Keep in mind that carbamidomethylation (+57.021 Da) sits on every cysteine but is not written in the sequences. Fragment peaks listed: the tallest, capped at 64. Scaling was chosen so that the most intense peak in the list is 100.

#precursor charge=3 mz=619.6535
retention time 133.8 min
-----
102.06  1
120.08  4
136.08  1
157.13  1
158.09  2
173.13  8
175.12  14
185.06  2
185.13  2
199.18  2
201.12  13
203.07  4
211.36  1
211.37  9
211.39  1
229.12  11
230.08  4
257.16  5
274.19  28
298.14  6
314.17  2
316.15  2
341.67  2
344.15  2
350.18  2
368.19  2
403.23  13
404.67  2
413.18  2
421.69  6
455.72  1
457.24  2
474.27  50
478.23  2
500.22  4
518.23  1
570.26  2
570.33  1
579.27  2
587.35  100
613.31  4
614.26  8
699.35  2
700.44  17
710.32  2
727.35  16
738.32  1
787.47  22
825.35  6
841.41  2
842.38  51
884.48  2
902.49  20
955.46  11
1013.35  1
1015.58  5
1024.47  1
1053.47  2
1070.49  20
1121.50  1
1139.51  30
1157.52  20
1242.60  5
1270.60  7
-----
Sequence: DNNRNLDLDSIIAEVR
Estimated confidence: 99%
Alternatives: none in contention
Molecular formula: C76H129N25O29
Theoretical neutral mass: 1855.9388 Da
Precursor mass error: -0.1 ppm
Intensity explained: 93%
Bonds covered: 13 of 15
Observed mass: 1855.939 Da
Order not shown by the fragments: D1-N2, N3-R4
Assignments: 175.12 = y1 | 274.19 = y2 | 403.23 = y3 | 474.27 = y4 | 587.35 = y5 | 700.44 = y6 | 787.47 = y7 | 902.49 = y8 | 1015.58 = y9 | 230.08 = b2 | 500.22 = b4 | 614.26 = b5 | 727.35 = b6 | 842.38 = b7 | 421.69 = b7 2+ | 955.46 = b8 | 478.23 = b8 2+ | 1070.49 = b9 | 1157.52 = b10 | 579.27 = b10 2+ | 1270.60 = b11 | 158.09 = y1-NH3 | 257.16 = y2-NH3 | 457.24 = y4-NH3 | 570.33 = y5-NH3 | 884.48 = y8-H2O | 710.32 = b6-NH3 | 825.35 = b7-NH3 | 413.18 = b7-NH3 2+ | 1053.47 = b9-NH3 | 1139.51 = b10-H2O | 570.26 = b10-H2O 2+ | 699.35 = a6 | 1242.60 = a11 | 157.13 = internal IA-CO | 173.13 = internal SI-CO | 185.06 = internal DS-H2O | 185.13 = internal IA | 201.12 = internal SI | 203.07 = internal DS | 229.12 = internal LD | 298.14 = internal LDS-H2O | 314.17 = internal IAE | 316.15 = internal LDS | 344.15 = internal DLD | 102.06 = imm E

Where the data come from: Origin (species): Homo sapiens. Experimental condition: material: stimulated saliva; extract: LysC and trypsin digest; method: nano-LC C18 reversed phase, Q Exactive HF, top12 DDA HCD. Fragmentation method: HCD.